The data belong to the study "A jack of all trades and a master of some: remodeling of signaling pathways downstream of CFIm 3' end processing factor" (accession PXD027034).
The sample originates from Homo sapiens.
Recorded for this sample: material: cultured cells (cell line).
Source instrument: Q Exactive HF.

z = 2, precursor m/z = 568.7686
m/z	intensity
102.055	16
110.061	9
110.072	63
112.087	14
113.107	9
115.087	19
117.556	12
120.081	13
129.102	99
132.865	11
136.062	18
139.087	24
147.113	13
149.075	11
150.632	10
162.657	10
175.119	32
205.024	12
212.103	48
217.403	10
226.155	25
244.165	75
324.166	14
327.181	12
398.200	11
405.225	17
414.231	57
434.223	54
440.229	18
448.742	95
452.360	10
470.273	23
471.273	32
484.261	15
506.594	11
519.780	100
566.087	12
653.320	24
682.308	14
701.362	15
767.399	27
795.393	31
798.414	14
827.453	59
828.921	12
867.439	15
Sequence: AAS[Phospho]PGRC[Carbamidomethyl]LPK (prob. 0.99)
PTMs: phosphorylation on S3 and carbamidomethylation on C7
Precursor error: +1.5 ppm
Protein match: RNA-binding protein 26 (RBM26, Q5T8P6)
Precursor neutral mass: 1135.523 Da
Fragment ions:
102.055	16	?
110.061	9	?
110.072	63	?
112.087	14	R-NH3 immonium
113.107	9	?
115.087	19	a2
117.556	12	?
120.081	13	?
129.102	99	y1-H2O
132.865	11	?
136.062	18	?
139.087	24	?
147.113	13	y1
149.075	11	?
150.632	10	?
162.657	10	?
175.119	32	?
205.024	12	?
212.103	48	b3-H3PO4
217.403	10	?
226.155	25	y2-H2O
244.165	75	y2
324.166	14	?
327.181	12	?
398.200	11	b8-H3PO4++
405.225	17	?
414.231	57	y7++
434.223	54	?
440.229	18	?
448.742	95	y8-H3PO4++
452.360	10	?
470.273	23	?
471.273	32	?
484.261	15	y9-H3PO4++
506.594	11	?
519.780	100	p-H3PO4++
566.087	12	?
653.320	24	?
682.308	14	b7-H3PO4
701.362	15	?
767.399	27	?
795.393	31	b8-H3PO4
798.414	14	?
827.453	59	y7
828.921	12	?
867.439	15	?